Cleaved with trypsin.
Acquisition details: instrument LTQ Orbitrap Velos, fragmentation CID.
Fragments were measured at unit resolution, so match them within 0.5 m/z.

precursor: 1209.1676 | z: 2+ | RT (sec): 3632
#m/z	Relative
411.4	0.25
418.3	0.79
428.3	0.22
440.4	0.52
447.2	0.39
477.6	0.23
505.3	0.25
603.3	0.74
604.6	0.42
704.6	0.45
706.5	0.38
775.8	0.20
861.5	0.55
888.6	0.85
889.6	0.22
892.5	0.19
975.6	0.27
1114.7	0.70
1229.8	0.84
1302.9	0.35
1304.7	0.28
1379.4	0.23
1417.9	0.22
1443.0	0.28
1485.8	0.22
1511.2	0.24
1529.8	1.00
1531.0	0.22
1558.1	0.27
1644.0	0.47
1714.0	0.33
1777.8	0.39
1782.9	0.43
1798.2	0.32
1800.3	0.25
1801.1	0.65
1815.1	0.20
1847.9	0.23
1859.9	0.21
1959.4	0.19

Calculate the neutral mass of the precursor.
2416.321 Da [(m/z − 1.00728) × 2].

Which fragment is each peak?
603.3 (y5) | 704.6 (y6 +T) | 888.6 (y8 +LA) | 1114.7 (y10 +LI) | 1229.8 (y11 +D) | 1443.0 (y13 +NV) | 418.3 (b1 +(itraq8)-L) | 505.3 (b2 +S) | 861.5 (b5 +IQD) | 975.6 (b6 +N) | 1529.8 (b11) | 1714.0 (b13 +LA) | 1815.1 (b14 +T) | 889.6 (y8 isotope)

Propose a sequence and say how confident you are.
1. (itraq8)-LSIQDNNVDLILATPPFSR	99%

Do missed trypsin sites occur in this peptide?
Missed cleavages: none.

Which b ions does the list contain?
b1, b2, b5, b6, b11, b13 and b14.

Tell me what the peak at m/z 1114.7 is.
At m/z 1114.7 the ion is y10, which denotes the last 10 residues (LILATPPFSR), charge 1+.

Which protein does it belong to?
AT-rich interaction domain 1B (Arid1b, A0ABK0M6J6, Rattus norvegicus), residues 2215 to 2233; number of other genes with the same peptide: 3.